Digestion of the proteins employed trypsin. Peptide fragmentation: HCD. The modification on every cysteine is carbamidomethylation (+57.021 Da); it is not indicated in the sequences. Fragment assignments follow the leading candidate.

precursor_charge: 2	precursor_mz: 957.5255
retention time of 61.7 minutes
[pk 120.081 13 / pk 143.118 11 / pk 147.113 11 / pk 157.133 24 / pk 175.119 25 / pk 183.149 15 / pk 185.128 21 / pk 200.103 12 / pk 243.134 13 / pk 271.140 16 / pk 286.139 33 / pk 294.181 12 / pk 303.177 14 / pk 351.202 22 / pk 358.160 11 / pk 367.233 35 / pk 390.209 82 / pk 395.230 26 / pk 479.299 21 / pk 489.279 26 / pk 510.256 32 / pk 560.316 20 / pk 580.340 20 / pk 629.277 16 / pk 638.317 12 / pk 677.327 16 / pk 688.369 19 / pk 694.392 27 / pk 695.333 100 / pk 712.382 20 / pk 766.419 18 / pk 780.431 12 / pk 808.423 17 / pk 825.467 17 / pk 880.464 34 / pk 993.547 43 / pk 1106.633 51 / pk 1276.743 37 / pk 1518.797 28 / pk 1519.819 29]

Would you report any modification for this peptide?
Yes. Reportable: cyclisation to pyroglutamate on the N-terminus.

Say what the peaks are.
y1+: 147.113
y2+: 294.181
y3+: 351.202
y4+: 479.299
y5+: 580.340
y6+: 766.419
y7+: 880.464
y8+: 993.547
y9+: 1106.633
y11+: 1276.743
y13+: 1519.819
b4+: 395.230
b5+: 510.256
b6+: 638.317
b7+: 695.333
b8+: 808.423
y12-NH3++: 694.392
b7-H2O+: 677.327
a4+: 367.233
int GLD: 286.139
imm(F): 120.081

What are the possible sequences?
[Gln->pyro-Glu]-QLGLDQGILLNWTKGFK [confident, 99%]

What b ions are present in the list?
b4, b5, b6, b7 and b8.